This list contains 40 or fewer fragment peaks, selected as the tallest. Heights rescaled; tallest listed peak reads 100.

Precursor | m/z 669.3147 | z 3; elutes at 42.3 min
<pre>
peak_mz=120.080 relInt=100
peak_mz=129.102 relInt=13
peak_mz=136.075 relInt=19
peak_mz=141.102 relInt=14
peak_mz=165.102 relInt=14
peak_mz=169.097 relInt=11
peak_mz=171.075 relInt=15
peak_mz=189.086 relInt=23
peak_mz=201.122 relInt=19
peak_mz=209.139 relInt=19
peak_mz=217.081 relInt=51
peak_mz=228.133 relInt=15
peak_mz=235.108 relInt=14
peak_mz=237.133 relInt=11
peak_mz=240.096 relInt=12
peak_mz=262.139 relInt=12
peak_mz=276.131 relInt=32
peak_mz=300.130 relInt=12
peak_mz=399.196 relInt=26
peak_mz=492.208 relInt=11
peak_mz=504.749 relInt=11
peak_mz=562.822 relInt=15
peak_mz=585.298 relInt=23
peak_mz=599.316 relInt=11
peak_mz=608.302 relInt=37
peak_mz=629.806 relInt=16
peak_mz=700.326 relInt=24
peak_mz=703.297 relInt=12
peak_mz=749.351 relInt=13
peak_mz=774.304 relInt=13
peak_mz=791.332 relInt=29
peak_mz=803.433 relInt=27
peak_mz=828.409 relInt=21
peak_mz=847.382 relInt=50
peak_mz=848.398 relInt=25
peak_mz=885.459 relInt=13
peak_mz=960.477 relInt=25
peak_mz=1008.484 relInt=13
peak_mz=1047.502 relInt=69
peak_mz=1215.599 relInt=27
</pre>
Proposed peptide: TDFQQGNPASLFDSVHDK
ID confidence: 99%
Modified residues: none
Formula: C87H128N24O31
Error: +2.3 ppm
Bonds covered: 9 of 17
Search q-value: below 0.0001
Source protein: Metallo-beta-lactamase domain-containing protein (ethe-1, O17636)
Precursor neutral mass: 2004.922 Da
Identified fragments: y2 (262.139), y3 (399.196), y5 (585.298), y6 (700.326), y8 (960.477), y9 (1047.502), y11 (1215.599), y11(2+) (608.302), b2 (217.081), b4 (492.208), b7 (791.332), y1-H2O (129.102), y14-NH3(2+) (749.351), b7-NH3 (774.304), a2 (189.086), internal PA-CO (141.102), internal PA (169.097), internal SL (201.122), internal VH-CO (209.139), internal VH (237.133), internal FQ (276.131), internal QGN (300.130), imm. F (120.080)

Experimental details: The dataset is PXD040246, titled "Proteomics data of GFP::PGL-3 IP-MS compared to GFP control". Sample species: Caenorhabditis elegans. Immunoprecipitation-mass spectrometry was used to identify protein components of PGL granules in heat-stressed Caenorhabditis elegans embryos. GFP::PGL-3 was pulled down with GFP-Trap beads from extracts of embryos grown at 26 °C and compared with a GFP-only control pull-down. Proteins were digested with trypsin. Data were collected with HCD fragmentation on Orbitrap Exploris 480.